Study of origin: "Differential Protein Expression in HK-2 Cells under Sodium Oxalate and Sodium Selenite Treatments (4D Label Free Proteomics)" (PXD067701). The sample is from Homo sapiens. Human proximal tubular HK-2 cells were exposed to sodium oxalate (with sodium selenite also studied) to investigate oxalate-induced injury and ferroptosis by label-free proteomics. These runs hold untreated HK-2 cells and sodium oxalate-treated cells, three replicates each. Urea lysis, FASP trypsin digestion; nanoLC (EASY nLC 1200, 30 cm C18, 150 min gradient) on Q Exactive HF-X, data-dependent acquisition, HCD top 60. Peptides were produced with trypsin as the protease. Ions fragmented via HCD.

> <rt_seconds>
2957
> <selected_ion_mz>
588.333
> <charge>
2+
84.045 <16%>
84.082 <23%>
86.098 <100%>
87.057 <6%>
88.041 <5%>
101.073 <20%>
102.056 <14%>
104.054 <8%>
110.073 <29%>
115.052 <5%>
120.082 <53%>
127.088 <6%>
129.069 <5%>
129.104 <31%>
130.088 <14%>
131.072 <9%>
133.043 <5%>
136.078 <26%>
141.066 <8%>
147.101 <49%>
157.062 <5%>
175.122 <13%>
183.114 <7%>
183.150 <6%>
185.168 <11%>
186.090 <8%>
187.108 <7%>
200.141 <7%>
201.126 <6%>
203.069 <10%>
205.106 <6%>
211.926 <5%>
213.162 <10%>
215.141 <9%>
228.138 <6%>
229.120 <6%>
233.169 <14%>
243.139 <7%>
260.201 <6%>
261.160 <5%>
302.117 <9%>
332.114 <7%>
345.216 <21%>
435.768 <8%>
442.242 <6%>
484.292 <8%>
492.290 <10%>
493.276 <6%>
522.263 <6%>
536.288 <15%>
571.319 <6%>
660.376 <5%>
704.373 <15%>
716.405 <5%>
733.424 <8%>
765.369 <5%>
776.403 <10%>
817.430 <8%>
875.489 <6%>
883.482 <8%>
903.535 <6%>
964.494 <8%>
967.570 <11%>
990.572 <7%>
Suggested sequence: GGASGLQIFPTK (confidence 0.80)
What each peak is:
- imm Q-NH3, 84.045
- imm K-NH3, 84.082
- imm L/I, 86.098
- a2, 87.057
- imm Q, 101.073
- b2, 115.052
- imm F, 120.082
- y1-H2O, 129.104
- y1-NH3, 130.088
- b3, 186.090
- y3, 345.216
- y4, 492.290
- y6-NH3, 716.405
- y6, 733.424
- y8, 903.535
- y9, 990.572